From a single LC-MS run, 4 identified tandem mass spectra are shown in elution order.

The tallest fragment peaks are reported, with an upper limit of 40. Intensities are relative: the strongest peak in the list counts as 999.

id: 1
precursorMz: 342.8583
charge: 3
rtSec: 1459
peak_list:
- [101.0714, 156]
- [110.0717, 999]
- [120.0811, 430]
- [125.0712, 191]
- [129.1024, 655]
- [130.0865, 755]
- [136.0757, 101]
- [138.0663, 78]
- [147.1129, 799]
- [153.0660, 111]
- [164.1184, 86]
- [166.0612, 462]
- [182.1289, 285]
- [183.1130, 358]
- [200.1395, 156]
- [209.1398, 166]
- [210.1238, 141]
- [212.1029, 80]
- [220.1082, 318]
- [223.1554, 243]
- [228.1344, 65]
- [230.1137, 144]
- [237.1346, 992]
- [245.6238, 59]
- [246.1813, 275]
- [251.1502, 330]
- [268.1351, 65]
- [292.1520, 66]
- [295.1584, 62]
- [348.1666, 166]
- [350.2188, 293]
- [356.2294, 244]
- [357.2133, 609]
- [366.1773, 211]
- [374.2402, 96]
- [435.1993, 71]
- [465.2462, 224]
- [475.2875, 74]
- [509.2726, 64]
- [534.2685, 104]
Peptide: VHLDSTQVK
Chance of being right: 99%
Modifications: none | Theoretical neutral mass: 1025.5506 Da | Precursor mass error: +2.4 ppm | Cleavages seen: 7 of 8 | Protein: Cartilage intermediate layer protein (CILP, F7C2J3) | Protein positions: 691-699
Peak labels:
- immonium Q, 101.0714
- immonium H, 110.0717
- y(1)-H2O, 129.1024
- y(1)-NH3, 130.0865
- y(1), 147.1129
- QV-CO internal, 200.1395
- a(2), 209.1398
- TQ-H2O internal, 212.1029
- HL-CO internal, 223.1554
- QV internal, 228.1344
- TQ internal, 230.1137
- b(2), 237.1346
- y(2), 246.1813
- HL internal, 251.1502
- b(3), 350.2188
- y(3)-H2O, 356.2294
- y(3)-NH3, 357.2133
- HLD internal, 366.1773
- y(3), 374.2402
- b(4), 465.2462
- y(4), 475.2875
- b(5)-H2O, 534.2685

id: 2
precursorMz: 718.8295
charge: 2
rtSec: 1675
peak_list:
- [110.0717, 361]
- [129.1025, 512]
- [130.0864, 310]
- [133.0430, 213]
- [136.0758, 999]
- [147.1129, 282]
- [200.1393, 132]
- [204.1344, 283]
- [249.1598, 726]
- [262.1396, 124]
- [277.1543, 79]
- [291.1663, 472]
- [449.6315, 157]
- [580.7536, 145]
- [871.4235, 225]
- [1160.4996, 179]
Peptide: YIC[+57.0215]EHQDSISGK
Chance of being right: 90%
Modifications: carbamidomethylation on C3 | Theoretical neutral mass: 1435.6402 Da | Precursor mass error: +3.0 ppm | Cleavages seen: 5 of 11 | Protein: Albumin (ALB, P35747) | Protein positions: 286-297
Peak labels:
- immonium H, 110.0717
- y(1)-H2O, 129.1025
- y(1)-NH3, 130.0864
- immonium C(cam), 133.0430
- immonium Y, 136.0758
- y(1), 147.1129
- y(2), 204.1344
- a(2), 249.1598
- b(2), 277.1543
- y(3), 291.1663
- y(10)++, 580.7536
- y(8), 871.4235
- y(10), 1160.4996

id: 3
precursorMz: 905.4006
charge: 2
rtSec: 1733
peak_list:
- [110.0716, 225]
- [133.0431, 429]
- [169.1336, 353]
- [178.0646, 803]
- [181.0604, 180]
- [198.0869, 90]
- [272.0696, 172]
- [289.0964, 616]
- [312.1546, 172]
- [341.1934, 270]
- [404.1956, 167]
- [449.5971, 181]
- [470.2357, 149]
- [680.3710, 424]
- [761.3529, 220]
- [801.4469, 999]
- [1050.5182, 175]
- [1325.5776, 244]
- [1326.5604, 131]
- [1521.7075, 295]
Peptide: C[+57.0215]QPVDC[+57.0215]GSPEPIEHGK
Chance of being right: 90%
Modifications: carbamidomethylation on C1 and carbamidomethylation on C6 | Theoretical neutral mass: 1808.7822 Da | Precursor mass error: +2.5 ppm | Cleavages seen: 6 of 15 | Protein: Complement C1s subcomponent (C1S, A0A9L0SXE9) | Protein positions: 375-390
Peak labels:
- immonium H, 110.0716
- a(1), 133.0431
- b(2)-NH3, 272.0696
- b(2), 289.0964
- PVD internal, 312.1546
- y(3), 341.1934
- y(4), 470.2357
- y(6), 680.3710
- y(14)++, 761.3529
- y(10), 1050.5182
- y(12), 1325.5776
- y(14), 1521.7075

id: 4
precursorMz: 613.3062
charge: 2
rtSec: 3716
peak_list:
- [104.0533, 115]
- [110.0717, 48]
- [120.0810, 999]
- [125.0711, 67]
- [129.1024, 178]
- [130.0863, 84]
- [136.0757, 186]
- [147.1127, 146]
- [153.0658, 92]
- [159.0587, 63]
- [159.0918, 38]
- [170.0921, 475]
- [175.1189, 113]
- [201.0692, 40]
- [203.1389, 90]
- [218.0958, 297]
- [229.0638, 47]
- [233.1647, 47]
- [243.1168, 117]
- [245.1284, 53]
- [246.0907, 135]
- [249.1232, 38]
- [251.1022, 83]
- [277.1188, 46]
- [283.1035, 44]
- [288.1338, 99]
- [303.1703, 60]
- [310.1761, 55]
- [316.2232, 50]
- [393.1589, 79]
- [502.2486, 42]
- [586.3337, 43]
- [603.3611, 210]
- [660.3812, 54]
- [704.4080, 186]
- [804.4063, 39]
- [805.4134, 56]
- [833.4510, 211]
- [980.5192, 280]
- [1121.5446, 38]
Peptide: NMFETPFLAR
Chance of being right: 99%
Modifications: none | Theoretical neutral mass: 1224.5961 Da | Precursor mass error: +1.4 ppm | Cleavages seen: 5 of 9
Peak labels:
- immonium M, 104.0533
- immonium F, 120.0810
- y(1), 175.1189
- a(2), 218.0958
- b(2)-NH3, 229.0638
- PF internal, 245.1284
- b(2), 246.0907
- FE-CO internal, 249.1232
- FE internal, 277.1188
- b(3), 393.1589
- y(5)-NH3, 586.3337
- y(5), 603.3611
- y(6), 704.4080
- y(7), 833.4510
- y(8), 980.5192

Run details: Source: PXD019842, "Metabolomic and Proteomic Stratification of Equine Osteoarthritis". Sampled organism(s): Equus caballus. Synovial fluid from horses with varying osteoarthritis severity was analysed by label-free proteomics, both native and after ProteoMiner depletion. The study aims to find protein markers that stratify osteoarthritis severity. Recorded for this sample: material: synovial fluid; extract: ProteoMiner depleted. The protease here was trypsin. The mass spectrometer was Q Exactive.